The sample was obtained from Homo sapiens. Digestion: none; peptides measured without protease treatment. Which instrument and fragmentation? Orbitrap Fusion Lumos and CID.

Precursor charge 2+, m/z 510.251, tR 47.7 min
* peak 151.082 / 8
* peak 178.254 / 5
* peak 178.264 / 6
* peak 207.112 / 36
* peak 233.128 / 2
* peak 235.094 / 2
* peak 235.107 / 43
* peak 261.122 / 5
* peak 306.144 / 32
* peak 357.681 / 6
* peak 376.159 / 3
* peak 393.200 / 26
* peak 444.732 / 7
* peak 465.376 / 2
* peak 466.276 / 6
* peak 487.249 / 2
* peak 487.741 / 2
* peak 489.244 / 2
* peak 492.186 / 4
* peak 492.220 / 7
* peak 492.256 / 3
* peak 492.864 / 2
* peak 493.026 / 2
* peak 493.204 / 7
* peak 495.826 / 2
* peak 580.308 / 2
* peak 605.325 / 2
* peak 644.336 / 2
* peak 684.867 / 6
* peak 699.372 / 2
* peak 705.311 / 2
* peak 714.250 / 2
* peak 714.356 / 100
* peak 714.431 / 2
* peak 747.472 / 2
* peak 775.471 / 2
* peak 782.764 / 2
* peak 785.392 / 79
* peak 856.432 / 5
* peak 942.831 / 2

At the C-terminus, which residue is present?
Tyrosine, written Y.

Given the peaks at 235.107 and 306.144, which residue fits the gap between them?
Difference 71.037, in line with alanine (A) (residue mass 71.037).

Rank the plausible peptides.
1. YAAPQLHGY 99%

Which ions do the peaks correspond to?
714.356 y6, 785.392 y7, 235.107 b2, 207.112 a2, 306.144 b3, 393.200 y7^2, 357.681 y6^2, 856.432 y8, 376.159 y3, 489.244 y4, 644.336 b6

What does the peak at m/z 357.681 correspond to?
The peak at m/z 357.681 is assigned to y6^2, which represents the last 6 residues (PQLHGY), charge 2+.

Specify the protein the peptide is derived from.
Zinc finger protein ZIC 1 (ZIC1, Q15915), residues 189 to 197.

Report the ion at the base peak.
m/z 714.356 is y6: the last 6 residues (PQLHGY), charge 1+.

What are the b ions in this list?
b2, b3 and b6.